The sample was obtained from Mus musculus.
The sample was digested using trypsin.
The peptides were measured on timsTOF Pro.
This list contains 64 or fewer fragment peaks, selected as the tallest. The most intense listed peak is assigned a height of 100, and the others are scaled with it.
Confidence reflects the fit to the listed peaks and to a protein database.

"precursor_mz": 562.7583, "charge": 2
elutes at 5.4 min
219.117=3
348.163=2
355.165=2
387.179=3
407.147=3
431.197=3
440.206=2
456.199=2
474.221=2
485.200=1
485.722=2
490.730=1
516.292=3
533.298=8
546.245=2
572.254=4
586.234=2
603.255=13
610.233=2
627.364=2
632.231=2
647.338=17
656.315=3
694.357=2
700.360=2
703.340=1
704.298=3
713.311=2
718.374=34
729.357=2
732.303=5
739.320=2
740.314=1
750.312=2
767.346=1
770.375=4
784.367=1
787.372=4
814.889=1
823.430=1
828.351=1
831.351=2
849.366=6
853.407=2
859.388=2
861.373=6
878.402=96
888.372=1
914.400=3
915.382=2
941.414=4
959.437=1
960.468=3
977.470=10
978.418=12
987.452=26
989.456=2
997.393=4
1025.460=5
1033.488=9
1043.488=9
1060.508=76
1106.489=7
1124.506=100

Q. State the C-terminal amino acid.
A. The residue is lysine (K).

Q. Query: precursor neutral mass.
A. Evaluating 2 × (m/z − 1.00728) gives 1123.502 Da.

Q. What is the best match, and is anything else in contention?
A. {"M[Oxidation]VC[Carbamidomethyl]ANKEEK": 0.99}

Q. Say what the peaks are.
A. a2 = 219.12 | b3 = 407.15 | y7-NH3++ = 431.20 | y4 = 533.30 | y5 = 647.34 | y6-H2O = 700.36 | y6 = 718.37 | b7-H2O = 831.35 | b7 = 849.37 | y7-NH3 = 861.37 | y7 = 878.40 | y8-NH3 = 960.47 | y8 = 977.47 | b8 = 978.42

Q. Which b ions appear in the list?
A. b3, b7 and b8.

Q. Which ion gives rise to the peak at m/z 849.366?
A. The ion b7 accounts for m/z 849.366: the first 7 residues (MVCANKE), charge 1+.

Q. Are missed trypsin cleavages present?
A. 1 found, after K6.